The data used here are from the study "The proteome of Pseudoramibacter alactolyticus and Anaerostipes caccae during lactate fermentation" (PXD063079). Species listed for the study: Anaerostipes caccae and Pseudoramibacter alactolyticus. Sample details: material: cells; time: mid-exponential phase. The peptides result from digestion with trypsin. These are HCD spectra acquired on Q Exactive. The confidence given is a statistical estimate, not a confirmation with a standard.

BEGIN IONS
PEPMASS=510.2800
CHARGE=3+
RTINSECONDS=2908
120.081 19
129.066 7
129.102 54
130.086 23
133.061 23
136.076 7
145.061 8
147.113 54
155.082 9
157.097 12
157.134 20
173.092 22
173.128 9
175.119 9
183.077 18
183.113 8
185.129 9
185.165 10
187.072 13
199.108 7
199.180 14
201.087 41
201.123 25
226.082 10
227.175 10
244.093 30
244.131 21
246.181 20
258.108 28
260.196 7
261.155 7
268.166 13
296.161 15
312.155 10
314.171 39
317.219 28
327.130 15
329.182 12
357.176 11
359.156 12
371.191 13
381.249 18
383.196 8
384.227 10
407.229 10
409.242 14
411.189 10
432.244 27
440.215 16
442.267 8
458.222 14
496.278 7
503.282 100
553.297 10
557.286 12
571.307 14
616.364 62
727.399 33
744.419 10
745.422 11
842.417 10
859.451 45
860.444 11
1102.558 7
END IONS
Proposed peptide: EALISGVDQLADAVK - 99%
Molecular formula: C66H113N17O24
Explained intensity: 75%
Protein match: Chaperonin GroEL (groL, E6MF26)
Position in protein: 13-27
Organism: Pseudoramibacter alactolyticus
Precursor neutral mass: 1527.818 Da
Assignments:
y1-H2O	129.10
y1-NH3	130.09
internal-SG	145.06
y1	147.11
internal-GV	157.10
internal-AL-CO	157.13
a2	173.09
internal-IS-CO	173.13
b2-H2O	183.08
internal-IS-H2O	183.11
internal-AL	185.13
internal-AD	187.07
internal-LI-CO	199.18
b2	201.09
internal-IS	201.12
internal-LI	227.18
internal-DQ	244.09
internal-SGV	244.13
y2	246.18
internal-ADA	258.11
b3-H2O	296.16
b3	314.17
y3	317.22
internal-DQL	357.18
internal-SGVD	359.16
internal-LADA	371.19
b4-H2O	409.24
y4	432.24
b5-H2O	496.28
y5	503.28
b6-H2O	553.30
b6	571.31
y6	616.36
y7-NH3	727.40
y7	744.42
y8-NH3	842.42
y8	859.45